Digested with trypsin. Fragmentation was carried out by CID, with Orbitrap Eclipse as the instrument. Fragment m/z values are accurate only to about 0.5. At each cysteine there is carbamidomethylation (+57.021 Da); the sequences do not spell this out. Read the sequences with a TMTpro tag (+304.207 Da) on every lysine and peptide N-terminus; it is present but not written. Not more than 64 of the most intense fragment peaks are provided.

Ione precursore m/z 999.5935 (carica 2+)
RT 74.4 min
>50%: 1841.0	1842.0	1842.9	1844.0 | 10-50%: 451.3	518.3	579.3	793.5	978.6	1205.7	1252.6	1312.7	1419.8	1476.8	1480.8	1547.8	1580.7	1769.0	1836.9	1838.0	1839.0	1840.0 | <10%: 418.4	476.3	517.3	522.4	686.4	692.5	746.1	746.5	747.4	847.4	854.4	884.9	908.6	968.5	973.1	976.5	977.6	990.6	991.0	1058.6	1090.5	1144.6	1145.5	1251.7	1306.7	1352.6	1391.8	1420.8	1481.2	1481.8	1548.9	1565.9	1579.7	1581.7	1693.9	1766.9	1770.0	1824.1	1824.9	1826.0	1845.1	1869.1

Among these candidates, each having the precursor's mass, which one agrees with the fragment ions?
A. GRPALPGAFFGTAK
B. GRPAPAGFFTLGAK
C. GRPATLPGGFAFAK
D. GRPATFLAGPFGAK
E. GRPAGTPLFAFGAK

B, i.e. GRPAPAGFFTLGAK. How many b and y ions match? 9 for A, 17 for B, 9 for C, 12 for D and 11 for E.

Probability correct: 99%
Fragment annotation:
| m/z | ion |
|---|---|
| 1419.8 | b11 |
| 1547.8 | b13 |
| 1480.8 | y12 |
| 579.3 | y3 |
| 1312.7 | y10 |
| 451.3 | y1 |
| 1476.8 | b12 |
| 1205.7 | b9 |
| 793.5 | y5 |
| 518.3 | b2 |
| 990.6 | prec-H2O++ |
| 692.5 | y4 |
| 1306.7 | b10 |
| 1420.8 | b11 13C |
| 1391.8 | a11 |
| 1058.6 | b8 |
| 686.4 | b4 |
| 1144.6 | y8 |
| 522.4 | y2 |
| 1548.9 | b13 13C |
| 854.4 | b6 |